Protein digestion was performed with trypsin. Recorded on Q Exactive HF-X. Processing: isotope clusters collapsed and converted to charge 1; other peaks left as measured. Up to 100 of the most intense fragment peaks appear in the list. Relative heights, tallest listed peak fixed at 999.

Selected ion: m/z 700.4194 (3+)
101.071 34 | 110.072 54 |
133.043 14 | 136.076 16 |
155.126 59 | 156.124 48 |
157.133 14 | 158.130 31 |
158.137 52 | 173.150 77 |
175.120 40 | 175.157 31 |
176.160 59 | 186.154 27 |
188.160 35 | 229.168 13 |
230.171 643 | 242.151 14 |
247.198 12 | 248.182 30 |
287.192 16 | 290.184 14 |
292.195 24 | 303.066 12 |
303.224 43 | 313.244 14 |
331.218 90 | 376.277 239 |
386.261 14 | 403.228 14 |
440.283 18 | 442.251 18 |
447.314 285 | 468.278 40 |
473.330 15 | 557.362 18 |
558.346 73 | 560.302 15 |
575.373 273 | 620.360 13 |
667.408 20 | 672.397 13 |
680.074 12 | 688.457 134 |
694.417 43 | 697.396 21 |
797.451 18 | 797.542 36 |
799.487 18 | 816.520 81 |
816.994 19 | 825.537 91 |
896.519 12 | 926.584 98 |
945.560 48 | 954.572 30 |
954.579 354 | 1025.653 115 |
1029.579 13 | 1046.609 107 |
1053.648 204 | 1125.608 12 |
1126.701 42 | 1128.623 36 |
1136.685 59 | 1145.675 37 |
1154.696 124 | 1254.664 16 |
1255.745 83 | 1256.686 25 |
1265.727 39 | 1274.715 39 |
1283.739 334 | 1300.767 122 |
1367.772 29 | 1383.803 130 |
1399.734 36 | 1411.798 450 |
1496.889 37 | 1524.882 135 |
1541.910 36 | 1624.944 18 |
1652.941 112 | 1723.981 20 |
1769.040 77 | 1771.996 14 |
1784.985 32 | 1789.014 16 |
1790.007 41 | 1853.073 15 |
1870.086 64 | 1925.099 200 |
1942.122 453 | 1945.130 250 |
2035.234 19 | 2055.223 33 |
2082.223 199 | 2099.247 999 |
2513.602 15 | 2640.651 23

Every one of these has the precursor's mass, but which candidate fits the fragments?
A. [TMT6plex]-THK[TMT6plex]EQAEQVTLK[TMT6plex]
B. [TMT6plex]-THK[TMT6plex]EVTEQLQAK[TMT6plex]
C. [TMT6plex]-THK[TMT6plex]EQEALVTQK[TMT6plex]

Candidate B: [TMT6plex]-THK[TMT6plex]EVTEQLQAK[TMT6plex]. Matched b and y ions stand at 9 for A, 21 for B and 9 for C.

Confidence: confident
Assigned peaks: 101.07 -> imm Q, 110.07 -> imm H, 230.17 -> cleaved tag, 242.15 -> internal QL, 303.22 -> a1, 331.22 -> b1, 376.28 -> y1, 440.28 -> a2, 447.31 -> y2, 468.28 -> b2, 557.36 -> y3-H2O, 558.35 -> y3-NH3, 575.37 -> y3, 688.46 -> y4, 694.42 -> prec-H2O 3+, 697.40 -> b8-H2O 2+, 797.54 -> a3, 799.49 -> y5-NH3, 816.52 -> y5, 825.54 -> b3, 926.58 -> a4, 945.56 -> y6, 954.58 -> b4, 1025.65 -> a5, 1029.58 -> y7-NH3, 1046.61 -> y7, 1053.65 -> b5, 1126.70 -> a6, 1136.69 -> b6-H2O, 1145.68 -> y8, 1154.70 -> b6, 1255.75 -> a7, 1265.73 -> b7-H2O, 1274.72 -> y9, 1283.74 -> b7, 1383.80 -> a8, 1411.80 -> b8, 1496.89 -> a9, 1524.88 -> b9, 1624.94 -> a10, 1652.94 -> b10, 1723.98 -> b11, 1769.04 -> y11, 2099.25 -> prec